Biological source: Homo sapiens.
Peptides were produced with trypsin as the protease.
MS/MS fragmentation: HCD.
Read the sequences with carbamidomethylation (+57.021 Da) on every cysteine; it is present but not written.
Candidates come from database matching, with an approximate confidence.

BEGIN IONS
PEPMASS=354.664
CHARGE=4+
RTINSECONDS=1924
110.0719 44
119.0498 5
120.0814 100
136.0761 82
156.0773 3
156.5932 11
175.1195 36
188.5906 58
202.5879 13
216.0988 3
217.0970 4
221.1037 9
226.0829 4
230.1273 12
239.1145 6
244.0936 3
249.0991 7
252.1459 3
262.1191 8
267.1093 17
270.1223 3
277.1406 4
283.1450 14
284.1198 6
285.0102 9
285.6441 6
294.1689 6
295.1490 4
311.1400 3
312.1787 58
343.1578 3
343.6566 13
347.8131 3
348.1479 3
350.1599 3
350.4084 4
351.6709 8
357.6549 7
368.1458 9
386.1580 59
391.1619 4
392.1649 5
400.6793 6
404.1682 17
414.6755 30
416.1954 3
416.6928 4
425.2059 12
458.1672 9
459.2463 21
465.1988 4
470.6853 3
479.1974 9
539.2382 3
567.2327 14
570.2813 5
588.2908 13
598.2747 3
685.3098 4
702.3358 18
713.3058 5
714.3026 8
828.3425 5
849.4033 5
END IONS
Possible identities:
- HEHYFNQ(+0.98)FHR, 0.99
Modifications: deamidation on Q7; Molecular formula: C65H82N20O17; Share of listed intensity explained: 80%; Taxon: Homo sapiens
Matched peaks: imm. H 110.0719; imm. F 120.0814; imm. Y 136.0761; y2^2 156.5932; y1 175.1195; b3^2 202.5879; NQ(+0.98)-28 internal 216.0988; y3^2 230.1273; a2 239.1145; NQ(+0.98) internal 244.0936; b2-18 249.0991; FN internal 262.1191; b2 267.1093; YF-28 internal 283.1450; b4^2 284.1198; y2-18 294.1689; y2-17 295.1490; YF internal 311.1400; y2 312.1787; y5-17^2 343.1578; precursor-18^4 350.1599; precursor-17^4 350.4084; y5^2 351.6709; b5^2 357.6549; b3-18 386.1580; FNQ(+0.98) internal 391.1619; b3 404.1682; b6^2 414.6755; y6-17^2 416.6928; y6^2 425.2059; y3 459.2463; b7-17^2 470.6853; b7^2 479.1974; a4 539.2382; b4 567.2327; y4-18 570.2813; y4 588.2908; y5-17 685.3098; y5 702.3358; b5 714.3026; b6 828.3425; y6 849.4033